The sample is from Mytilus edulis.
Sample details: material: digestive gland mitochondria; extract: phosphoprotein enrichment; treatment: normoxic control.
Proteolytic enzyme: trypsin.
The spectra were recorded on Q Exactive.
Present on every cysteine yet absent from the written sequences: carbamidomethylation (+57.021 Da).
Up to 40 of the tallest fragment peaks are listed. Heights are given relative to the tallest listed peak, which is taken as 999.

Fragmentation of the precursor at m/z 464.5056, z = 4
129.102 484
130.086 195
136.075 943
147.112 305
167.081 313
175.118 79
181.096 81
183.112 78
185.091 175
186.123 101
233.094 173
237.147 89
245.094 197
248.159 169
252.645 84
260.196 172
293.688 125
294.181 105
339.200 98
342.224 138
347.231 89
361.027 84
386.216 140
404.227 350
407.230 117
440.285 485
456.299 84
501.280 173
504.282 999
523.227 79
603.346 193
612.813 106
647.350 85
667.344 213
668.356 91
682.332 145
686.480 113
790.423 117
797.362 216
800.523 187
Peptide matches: {"AGKFPIQVSHNESLVTK": "90%"}
Molecular formula: C83H135N23O25
Calculated mass: 1853.9999 Da
Explained intensity: 27%
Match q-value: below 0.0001
From protein: RP-L10Ae (MEDL_15486, A0A8S3R1D1)
Protein's organism: Mytilus edulis
Measured neutral mass: 1853.993 Da
Explained peaks: 147.112 -> y1, 248.159 -> y2, 347.231 -> y3, 790.423 -> y7, 404.227 -> b4, 501.280 -> b5, 129.102 -> y1-H2O, 130.086 -> y1-NH3, 612.813 -> y11-NH3 2+, 386.216 -> b4-H2O, 339.200 -> internal-PIQ